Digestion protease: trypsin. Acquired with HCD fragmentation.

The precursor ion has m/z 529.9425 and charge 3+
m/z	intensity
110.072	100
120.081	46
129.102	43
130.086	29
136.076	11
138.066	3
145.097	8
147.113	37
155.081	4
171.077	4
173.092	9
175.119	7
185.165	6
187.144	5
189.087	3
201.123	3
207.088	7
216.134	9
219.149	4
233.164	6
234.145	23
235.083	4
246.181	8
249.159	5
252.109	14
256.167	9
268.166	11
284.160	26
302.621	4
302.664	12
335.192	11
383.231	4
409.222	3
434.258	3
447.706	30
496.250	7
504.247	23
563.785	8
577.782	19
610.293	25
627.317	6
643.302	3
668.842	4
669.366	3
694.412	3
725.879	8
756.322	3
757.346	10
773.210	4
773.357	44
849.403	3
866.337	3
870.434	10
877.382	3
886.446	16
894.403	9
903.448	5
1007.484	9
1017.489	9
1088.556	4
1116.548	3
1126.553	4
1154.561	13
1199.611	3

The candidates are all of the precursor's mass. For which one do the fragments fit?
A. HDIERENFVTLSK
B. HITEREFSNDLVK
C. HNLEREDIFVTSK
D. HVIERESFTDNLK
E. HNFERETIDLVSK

Option C. b and y ions that find a matching peak: 6 for A, 3 for B, 14 for C, 2 for D and 4 for E.

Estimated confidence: near certain
Fragment assignments: 110.07 H immonium | 120.08 F immonium | 129.10 y1-H2O+ | 130.09 y1-NH3+ | 147.11 y1+ | 171.08 int(TS-H2O) | 189.09 int(TS) | 201.12 int(VT) | 216.13 y2-H2O+ | 234.15 y2+ | 235.08 b2-NH3+ | 252.11 b2+ | 335.19 y3+ | 434.26 y4+ | 447.71 b7++ | 504.25 b8++ | 577.78 b9++ | 627.32 b10++ | 668.84 b11-H2O++ | 694.41 y6+ | 725.88 y12++ | 877.38 b7-NH3+ | 894.40 b7+ | 1007.48 b8+ | 1154.56 b9+